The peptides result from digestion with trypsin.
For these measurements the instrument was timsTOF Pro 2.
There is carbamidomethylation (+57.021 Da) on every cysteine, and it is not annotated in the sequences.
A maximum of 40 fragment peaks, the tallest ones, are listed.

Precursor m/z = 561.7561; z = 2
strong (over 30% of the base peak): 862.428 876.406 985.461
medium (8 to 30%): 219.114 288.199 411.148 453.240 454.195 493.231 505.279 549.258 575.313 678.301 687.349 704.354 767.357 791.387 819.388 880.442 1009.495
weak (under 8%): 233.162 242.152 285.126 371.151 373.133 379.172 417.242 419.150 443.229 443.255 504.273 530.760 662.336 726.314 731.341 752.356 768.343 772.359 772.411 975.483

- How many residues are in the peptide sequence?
  The peptide has 10 residues.

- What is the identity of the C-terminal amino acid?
  R = arginine.

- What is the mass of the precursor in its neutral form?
  Multiplying (m/z − 1.00728) by 2 gives a neutral mass of 1121.498 Da.

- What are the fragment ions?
  288.199 = y2 +LR, 417.242 = y3 +E, 504.273 = y4 +S, 575.313 = y5 +A, 704.354 = y6 +E, 819.388 = y7 +D, 876.406 = y8 +G, 975.483 = y9 +V, 219.114 = a2, 373.133 = internal-GDEA

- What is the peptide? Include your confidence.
  M[Oxidation]VGDEASELR, near certain, 99%

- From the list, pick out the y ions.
  y2, y3, y4, y5, y6, y7, y8 and y9.

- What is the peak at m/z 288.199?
  The peak at m/z 288.199 is assigned to y2, which represents the last 2 residues (LR), charge 1+.